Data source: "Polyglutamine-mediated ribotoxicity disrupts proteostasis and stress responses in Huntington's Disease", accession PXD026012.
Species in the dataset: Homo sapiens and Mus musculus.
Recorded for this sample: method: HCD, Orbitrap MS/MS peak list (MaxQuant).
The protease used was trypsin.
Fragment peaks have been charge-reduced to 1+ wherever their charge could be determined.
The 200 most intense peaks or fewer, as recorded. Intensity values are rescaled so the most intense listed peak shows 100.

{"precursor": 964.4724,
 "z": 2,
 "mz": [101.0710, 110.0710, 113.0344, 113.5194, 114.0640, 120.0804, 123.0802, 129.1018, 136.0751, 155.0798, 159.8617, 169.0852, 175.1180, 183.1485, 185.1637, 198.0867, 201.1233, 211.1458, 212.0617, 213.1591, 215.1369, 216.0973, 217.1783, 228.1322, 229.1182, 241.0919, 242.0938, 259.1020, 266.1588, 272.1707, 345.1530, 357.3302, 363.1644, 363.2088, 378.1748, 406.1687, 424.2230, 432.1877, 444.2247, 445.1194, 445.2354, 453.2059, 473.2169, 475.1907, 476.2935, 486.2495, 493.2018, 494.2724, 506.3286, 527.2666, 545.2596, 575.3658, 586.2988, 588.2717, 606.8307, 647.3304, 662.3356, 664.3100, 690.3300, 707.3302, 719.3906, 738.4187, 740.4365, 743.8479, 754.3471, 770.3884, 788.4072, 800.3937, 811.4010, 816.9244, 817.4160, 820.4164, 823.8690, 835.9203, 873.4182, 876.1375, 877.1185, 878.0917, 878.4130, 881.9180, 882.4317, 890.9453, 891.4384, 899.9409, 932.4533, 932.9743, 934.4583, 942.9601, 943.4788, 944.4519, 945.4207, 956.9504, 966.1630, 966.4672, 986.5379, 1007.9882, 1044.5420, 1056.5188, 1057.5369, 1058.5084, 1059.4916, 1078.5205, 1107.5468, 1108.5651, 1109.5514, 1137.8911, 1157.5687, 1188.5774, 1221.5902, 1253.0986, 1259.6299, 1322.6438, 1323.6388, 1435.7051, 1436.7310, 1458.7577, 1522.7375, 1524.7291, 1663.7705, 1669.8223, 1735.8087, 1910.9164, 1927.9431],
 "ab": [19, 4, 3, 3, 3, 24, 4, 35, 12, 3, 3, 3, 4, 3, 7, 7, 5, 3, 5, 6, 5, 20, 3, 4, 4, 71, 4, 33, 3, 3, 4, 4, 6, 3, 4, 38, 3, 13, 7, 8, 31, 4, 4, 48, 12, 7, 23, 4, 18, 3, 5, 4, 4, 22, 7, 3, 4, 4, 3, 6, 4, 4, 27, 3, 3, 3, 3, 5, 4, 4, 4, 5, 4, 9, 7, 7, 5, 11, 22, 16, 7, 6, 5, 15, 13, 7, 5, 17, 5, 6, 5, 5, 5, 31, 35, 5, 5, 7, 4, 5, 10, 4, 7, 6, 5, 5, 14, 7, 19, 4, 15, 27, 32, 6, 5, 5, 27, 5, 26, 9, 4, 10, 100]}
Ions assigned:
ion	m/z
y4	506.3286
y6 +PH	740.4365
y9 +GM(+15.99)Y	1107.5468
y10 +N	1221.5902
y11 +T	1322.6438
y13 +SL	1522.7375
y14 +F	1669.8223
b2 +(+43.01)-SQ	259.1020
b3 +F	406.1687
b4 +S	493.2018
b6 +LT	707.3302
b14	1663.7705
b15++ +V	881.9180
y8-CH4SO	986.5379
y13-CH4SO	1458.7577
b2-H2O	241.0919
b4-H2O	475.1907
b5-H2O	588.2717
b14-NH3++	823.8690
b15-NH3++	873.4182
a3	378.1748
internal QFS-H2O	345.1530
internal QFS	363.1644
internal PHK	363.2088
internal PHKL	476.2935
Q immonium	101.0710
H immonium	110.0710
F immonium	120.0804
Y immonium	136.0751
b2-H2O iso1	242.0938
y11 iso1	1323.6388
Top candidate: (+43.01)-SQFSLTNGM(+15.99)YPHKLVF (90%)
Formula: C88H130N22O25S | Stretches of unproven order: S1-Q2, G8-Y10, P11-H12, K13-L14